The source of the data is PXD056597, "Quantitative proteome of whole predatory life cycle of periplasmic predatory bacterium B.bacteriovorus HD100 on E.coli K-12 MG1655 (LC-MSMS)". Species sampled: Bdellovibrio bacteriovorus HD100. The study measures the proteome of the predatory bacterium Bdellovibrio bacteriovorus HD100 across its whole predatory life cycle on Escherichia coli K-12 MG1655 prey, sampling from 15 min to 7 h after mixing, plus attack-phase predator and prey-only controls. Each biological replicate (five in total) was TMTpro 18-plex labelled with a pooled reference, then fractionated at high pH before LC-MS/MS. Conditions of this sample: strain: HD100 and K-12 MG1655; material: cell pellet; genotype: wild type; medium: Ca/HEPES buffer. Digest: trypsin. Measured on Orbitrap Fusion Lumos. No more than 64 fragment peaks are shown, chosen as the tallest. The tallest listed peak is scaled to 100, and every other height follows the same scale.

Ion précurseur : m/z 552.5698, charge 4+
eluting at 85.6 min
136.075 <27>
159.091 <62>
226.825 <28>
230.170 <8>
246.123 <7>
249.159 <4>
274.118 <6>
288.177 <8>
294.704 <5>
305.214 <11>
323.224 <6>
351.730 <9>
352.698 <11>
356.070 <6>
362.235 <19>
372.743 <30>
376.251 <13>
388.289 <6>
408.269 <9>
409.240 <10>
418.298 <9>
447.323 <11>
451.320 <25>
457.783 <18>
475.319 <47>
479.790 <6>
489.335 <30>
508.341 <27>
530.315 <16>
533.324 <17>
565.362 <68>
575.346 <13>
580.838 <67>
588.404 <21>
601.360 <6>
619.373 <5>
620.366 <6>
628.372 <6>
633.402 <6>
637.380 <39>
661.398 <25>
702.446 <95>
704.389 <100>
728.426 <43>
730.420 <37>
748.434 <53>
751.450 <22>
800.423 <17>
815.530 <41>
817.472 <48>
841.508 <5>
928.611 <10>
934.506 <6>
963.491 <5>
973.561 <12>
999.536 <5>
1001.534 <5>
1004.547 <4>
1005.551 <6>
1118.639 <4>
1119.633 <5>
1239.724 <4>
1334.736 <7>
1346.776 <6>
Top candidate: [+304.2071]-GIWSWLTTVDHK[+304.2071]R
Estimated confidence: medium, 65%
Other contenders: [+304.2071]-GLWSWLTTVDHK[+304.2071]R (very low, 35%)
Leucine and isoleucine cannot be told apart here.
Observed mass: 2206.250 Da
Peak identities (best match):
immonium W: 159.091
whole tag: 305.214
b1: 362.235
y3²⁺: 372.743
a2: 447.323
b2: 475.319
y5²⁺: 479.790
y6²⁺: 530.315
y7²⁺: 580.838
y8-H2O²⁺: 628.372
a3: 633.402
y8²⁺: 637.380
b3: 661.398
y9²⁺: 730.420
b4: 748.434
b5: 934.506